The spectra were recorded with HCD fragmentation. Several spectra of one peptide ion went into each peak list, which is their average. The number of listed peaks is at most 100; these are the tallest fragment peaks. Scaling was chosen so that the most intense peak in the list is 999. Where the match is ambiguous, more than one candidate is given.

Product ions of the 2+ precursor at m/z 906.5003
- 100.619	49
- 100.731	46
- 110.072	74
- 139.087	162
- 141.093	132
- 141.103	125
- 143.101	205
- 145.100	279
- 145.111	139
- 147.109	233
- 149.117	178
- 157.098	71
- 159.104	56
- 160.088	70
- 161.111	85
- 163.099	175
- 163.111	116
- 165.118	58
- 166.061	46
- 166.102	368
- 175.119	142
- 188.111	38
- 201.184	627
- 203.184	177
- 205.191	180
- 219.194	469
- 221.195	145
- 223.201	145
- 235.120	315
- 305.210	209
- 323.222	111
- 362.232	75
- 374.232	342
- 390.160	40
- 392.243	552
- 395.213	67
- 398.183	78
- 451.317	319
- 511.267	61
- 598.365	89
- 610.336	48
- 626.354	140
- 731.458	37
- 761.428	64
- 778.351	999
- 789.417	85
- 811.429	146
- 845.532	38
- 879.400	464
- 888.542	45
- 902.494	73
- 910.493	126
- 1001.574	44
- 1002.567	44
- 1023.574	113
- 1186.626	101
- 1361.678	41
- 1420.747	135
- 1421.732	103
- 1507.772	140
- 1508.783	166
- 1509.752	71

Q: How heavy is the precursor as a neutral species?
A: Using (m/z − 1.00728) × 2, the mass is 1810.986 Da.

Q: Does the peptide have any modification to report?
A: Yes; an iTRAQ 8-plex tag on the N-terminus and an iTRAQ 8-plex tag on K10.

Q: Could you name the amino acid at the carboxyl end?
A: K, that is, lysine.

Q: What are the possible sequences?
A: [+304.2054]-SPHYIVMNDK[+304.2054], probability 99%

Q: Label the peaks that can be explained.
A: [(451.32, "y(1) +K[+304.2054]"), (811.43, "y(4) +MND"), (910.49, "y(5) +V"), (1023.57, "y(6) +I"), (1186.63, "y(7) +Y"), (1420.75, "y(9) +PH"), (392.24, "b(1) +[+304.2054]-S"), (626.35, "b(3) +PH"), (789.42, "b(4) +Y"), (902.49, "b(5) +I"), (1001.57, "b(6) +V"), (1361.68, "b(9) +MND"), (598.37, "a(3)"), (761.43, "a(4)"), (398.18, "PHY internal"), (511.27, "PHYI internal"), (610.34, "PHYIV internal"), (110.07, "H immonium"), (305.21, "cleaved tag"), (1002.57, "b(6) isotope"), (1421.73, "y(9) isotope")]

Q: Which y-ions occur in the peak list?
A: y1, y4, y5, y6, y7 and y9.